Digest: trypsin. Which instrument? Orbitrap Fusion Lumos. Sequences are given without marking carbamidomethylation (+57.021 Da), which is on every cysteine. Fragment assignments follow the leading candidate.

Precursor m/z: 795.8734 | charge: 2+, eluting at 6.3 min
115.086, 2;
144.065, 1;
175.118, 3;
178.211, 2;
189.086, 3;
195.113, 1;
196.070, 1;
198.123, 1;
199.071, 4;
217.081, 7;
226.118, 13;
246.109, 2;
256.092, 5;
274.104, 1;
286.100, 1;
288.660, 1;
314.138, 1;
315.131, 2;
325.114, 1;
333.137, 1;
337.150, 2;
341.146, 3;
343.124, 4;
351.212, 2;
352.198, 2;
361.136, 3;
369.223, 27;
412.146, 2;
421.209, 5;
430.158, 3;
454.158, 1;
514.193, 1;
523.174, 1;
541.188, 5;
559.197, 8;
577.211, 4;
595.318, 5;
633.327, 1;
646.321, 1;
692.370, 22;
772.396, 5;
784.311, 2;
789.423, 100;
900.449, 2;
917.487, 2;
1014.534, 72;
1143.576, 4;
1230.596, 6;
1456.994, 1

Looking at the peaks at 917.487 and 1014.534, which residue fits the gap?
With a residue mass of 97.053, proline (P) matches the gap of 97.047.

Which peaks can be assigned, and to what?
  175.118 y1
  369.223 y3
  595.318 y5
  692.370 y6
  789.423 y7
  917.487 y8
  1014.534 y9
  1143.576 y10
  217.081 b2
  274.104 b3
  361.136 b4
  577.211 b6
  351.212 y3-H2O
  352.198 y3-NH3
  772.396 y7-NH3
  900.449 y8-NH3
  199.071 b2-H2O
  256.092 b3-H2O
  343.124 b4-H2O
  430.158 b5-H2O
  559.197 b6-H2O
  784.311 b8-H2O
  189.086 a2
  246.109 a3
  333.137 a4
  195.113 internal-PP
  198.123 internal-PQ-CO
  226.118 internal-PQ
  421.209 internal-PPPE
  646.321 internal-PQPPPE

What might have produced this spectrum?
DTGSSEPQPPPEPPR [secure]

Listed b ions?
b2, b3, b4 and b6.